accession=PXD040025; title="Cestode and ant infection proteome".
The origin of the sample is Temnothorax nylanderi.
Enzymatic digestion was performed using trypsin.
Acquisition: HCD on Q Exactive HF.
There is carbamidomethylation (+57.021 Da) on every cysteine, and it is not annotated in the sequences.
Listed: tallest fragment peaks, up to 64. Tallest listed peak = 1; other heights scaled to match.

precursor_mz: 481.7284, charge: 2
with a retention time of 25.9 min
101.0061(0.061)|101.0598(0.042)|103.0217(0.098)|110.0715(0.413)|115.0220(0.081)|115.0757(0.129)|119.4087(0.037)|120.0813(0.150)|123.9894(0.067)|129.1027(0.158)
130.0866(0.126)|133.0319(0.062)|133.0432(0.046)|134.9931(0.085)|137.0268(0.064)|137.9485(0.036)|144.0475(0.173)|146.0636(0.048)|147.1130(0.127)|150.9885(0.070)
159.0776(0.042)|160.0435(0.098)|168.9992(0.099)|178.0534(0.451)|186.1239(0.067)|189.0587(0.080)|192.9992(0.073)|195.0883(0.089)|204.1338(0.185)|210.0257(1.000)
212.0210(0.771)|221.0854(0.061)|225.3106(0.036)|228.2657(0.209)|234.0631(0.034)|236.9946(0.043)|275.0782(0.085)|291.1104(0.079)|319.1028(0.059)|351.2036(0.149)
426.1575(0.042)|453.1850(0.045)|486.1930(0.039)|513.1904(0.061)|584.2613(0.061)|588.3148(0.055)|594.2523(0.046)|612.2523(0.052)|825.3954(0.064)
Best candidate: HGACSVFGK
Est. probability: 99%
Mods: only the fixed ones
Molecular formula: C41H63N13O12S
Calculated monoisotopic mass: 961.4440 Da
Precursor mass error: -1.8 ppm
Explained intensity: 29%
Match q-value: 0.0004
Neutral mass: 961.442 Da
Residues whose order the peaks leave open: A3-C4
Fragment matches: 110.0715 [imm H], 120.0813 [imm F], 129.1027 [y1-H2O], 130.0866 [y1-NH3], 133.0432 [imm C(cam)], 147.1130 [y1], 186.1239 [y2-H2O], 195.0883 [b2], 204.1338 [y2], 351.2036 [y3], 426.1575 [b4], 513.1904 [b5], 584.2613 [a6], 594.2523 [b6-H2O], 612.2523 [b6], 825.3954 [y8]